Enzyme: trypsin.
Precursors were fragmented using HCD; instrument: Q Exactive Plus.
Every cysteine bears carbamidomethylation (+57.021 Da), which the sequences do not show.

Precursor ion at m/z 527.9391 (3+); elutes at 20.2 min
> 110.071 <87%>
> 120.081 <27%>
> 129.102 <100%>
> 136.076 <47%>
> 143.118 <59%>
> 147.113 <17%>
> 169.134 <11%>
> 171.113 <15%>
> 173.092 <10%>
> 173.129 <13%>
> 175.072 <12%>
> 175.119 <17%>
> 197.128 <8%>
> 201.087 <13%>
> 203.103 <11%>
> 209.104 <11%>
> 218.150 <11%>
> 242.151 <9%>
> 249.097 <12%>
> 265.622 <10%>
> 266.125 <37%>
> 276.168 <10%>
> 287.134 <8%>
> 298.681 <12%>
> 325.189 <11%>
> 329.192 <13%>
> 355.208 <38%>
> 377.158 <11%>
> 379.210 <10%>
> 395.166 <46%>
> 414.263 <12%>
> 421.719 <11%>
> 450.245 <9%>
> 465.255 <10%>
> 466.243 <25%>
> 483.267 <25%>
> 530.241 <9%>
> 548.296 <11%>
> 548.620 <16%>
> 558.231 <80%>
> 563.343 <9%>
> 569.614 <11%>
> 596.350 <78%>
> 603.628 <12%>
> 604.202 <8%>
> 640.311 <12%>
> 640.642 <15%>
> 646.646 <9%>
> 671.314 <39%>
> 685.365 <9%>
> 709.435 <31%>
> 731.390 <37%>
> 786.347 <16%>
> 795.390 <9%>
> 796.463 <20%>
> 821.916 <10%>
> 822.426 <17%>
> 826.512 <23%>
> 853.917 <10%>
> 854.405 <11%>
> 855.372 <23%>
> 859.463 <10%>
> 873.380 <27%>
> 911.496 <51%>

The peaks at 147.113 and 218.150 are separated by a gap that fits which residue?
With a residue mass of 71.037, alanine (A) matches the gap of 71.037.

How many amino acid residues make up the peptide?
It contains 13 residues.

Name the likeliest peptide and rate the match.
HQEYLN[Deamidated]SILQHAK
Probability: 99%

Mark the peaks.
129.102 y_1-H2O, 110.071 imm. H, 558.231 b_4, 596.350 y_5, 911.496 y_8, 136.076 imm. Y, 395.166 b_3, 671.314 b_5, 355.208 y_3, 266.125 b_2, 709.435 y_6, 873.380 b_7, 483.267 y_4, 466.243 y_4-NH3, 855.372 b_7-H2O, 796.463 y_7, 147.113 y_1, 786.347 b_6, 298.681 y_5++, 249.097 b_2-NH3, 209.104 internal HA, 218.150 y_2, 377.158 b_3-H2O, 465.255 y_4-H2O, 379.210 internal LQH, 450.245 internal LQHA, 242.151 internal LQ